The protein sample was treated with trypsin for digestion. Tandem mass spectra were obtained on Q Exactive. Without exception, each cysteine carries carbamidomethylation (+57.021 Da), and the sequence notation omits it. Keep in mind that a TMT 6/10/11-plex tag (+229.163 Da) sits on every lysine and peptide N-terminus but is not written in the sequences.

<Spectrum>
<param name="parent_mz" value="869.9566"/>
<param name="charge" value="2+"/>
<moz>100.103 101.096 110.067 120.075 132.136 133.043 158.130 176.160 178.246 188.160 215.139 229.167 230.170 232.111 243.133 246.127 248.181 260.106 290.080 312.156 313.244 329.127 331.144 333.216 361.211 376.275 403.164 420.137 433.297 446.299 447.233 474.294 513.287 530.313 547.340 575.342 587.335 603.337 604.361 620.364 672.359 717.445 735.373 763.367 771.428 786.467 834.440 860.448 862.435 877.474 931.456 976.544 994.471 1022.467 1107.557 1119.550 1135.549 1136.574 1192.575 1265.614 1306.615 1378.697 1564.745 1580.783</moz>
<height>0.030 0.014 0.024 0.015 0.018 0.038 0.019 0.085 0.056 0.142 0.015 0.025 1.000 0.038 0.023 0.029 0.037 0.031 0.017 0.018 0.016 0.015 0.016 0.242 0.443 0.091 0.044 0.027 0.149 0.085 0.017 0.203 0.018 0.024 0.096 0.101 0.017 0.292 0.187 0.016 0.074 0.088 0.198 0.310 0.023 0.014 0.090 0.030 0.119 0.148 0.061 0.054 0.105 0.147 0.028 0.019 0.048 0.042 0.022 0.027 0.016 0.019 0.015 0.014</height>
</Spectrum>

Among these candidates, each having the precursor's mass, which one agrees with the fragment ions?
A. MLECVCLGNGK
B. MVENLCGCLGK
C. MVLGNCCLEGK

The answer is A. A count of matched b and y ions gives 19 for A, 5 for B and 5 for C.

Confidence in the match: secure, 99%
Matched peaks: 230.170 is cleaved tag, 361.211 is b1, 763.367 is b4, 603.337 is b3, 333.216 is a1, 474.294 is b2, 735.373 is a4, 604.361 is y4, 433.297 is y2, 877.474 is y6, 1022.467 is b6, 862.435 is b5, 994.471 is a6, 575.342 is a3, 547.340 is y3, 376.275 is y1, 834.440 is a5, 717.445 is y5, 446.299 is a2, 976.544 is y7, 1135.549 is b7, 403.164 is int(LEC), 1136.574 is y8, 133.043 is imm(C(cam)), 232.111 is int(CV-28), 260.106 is int(CV), 860.448 is y6-17, 1107.557 is a7, 420.137 is int(CVC), 1265.614 is y9, 530.313 is y3-17, 243.133 is int(LE), 1192.575 is b8, 1119.550 is y8-17, 1378.697 is y10, 290.080 is int(EC), 587.335 is y4-17, 1306.615 is b9, 331.144 is int(CLG), 215.139 is int(LE-28)